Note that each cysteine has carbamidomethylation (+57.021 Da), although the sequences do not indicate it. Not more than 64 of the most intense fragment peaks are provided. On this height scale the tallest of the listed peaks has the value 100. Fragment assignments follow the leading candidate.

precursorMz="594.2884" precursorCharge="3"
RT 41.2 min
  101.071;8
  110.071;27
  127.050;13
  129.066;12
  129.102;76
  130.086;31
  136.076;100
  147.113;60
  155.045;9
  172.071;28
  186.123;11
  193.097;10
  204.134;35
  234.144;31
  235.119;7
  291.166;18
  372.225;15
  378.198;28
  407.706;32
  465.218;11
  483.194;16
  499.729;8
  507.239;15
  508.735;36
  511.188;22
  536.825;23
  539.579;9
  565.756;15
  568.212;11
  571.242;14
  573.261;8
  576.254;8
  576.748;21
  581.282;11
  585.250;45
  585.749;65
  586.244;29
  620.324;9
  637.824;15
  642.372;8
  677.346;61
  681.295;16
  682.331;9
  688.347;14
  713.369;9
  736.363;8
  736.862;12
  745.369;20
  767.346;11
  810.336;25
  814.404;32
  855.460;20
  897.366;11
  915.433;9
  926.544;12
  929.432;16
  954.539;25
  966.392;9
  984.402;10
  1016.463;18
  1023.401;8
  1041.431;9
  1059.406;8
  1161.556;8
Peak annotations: 147.113: y1 +K | 372.225: y3 +PQ | 1161.556: y10 | 581.282: y10++ | 637.824: y11++ +I | 688.347: y12++ +T | 745.369: y13++ +N | 129.066: b2 +AG | 129.102: y1-H2O | 130.086: y1-NH3 | 713.369: y13-CH4SO++ | 736.363: y13-H2O++ | 736.862: y13-NH3++ | 101.071: a2 | 136.076: immonium Y
Proposed peptides:
- AGYNTIEDM(+15.99)KGVNPQK (confidence 90%)
Modifications: oxidation on M9 | Elemental formula: C75H121N21O27S | Theoretical neutral mass: 1779.8461 Da | Precursor mass error: -1.6 ppm | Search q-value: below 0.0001 | From protein: Lysine--tRNA ligase (lysS, A0A6N2VTJ5) | Protein positions: 528-543 | Species: Bacteroides intestinalis | Observed mass: 1779.843 Da | Order not shown by the fragments: A1-G2, E7-N13, P14-Q15

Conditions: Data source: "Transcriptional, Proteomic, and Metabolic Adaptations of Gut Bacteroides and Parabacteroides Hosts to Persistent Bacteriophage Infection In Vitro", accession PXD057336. Proteolytic enzyme: trypsin. The instrument was Orbitrap Exploris 480, and the fragmentation method was HCD.